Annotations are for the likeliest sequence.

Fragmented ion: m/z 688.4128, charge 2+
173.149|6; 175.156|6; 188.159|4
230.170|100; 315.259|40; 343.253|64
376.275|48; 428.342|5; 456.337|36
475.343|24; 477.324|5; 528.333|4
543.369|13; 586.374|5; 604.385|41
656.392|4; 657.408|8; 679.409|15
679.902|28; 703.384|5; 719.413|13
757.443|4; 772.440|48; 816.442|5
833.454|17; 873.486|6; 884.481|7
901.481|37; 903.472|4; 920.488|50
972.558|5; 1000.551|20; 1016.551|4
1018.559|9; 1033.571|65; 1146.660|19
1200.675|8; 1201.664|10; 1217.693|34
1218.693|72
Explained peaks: {"376.275": "y1", "475.343": "y2", "604.385": "y3", "719.413": "y4", "833.454": "y5", "920.488": "y6", "1033.571": "y7", "343.253": "b1", "456.337": "b2", "543.369": "b3", "657.408": "b4", "772.440": "b5", "901.481": "b6", "1000.551": "b7", "586.374": "y3-H2O", "1016.551": "y7-NH3", "315.259": "a1", "428.342": "a2", "873.486": "a6", "972.558": "a7", "679.409": "prec-H2O++", "679.902": "prec-NH3++", "230.170": "intact tag"}
Potential peptides:
  [TMT6plex]-ILSNDEVK[TMT6plex]	0.99
Modifications: a TMT 6/10/11-plex tag on the N-terminus and a TMT 6/10/11-plex tag on K8; Formula: C55[13C]8H108N12[15N]2O19; Share of listed intensity explained: 77%; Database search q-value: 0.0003; Measured neutral mass: 1374.811 Da

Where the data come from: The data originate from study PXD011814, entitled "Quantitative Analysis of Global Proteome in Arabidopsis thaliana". This sample is of Arabidopsis thaliana origin. Sample conditions: material: seedling. The digestion used trypsin. Mass spectrometer: Q Exactive. Fragmentation method: HCD.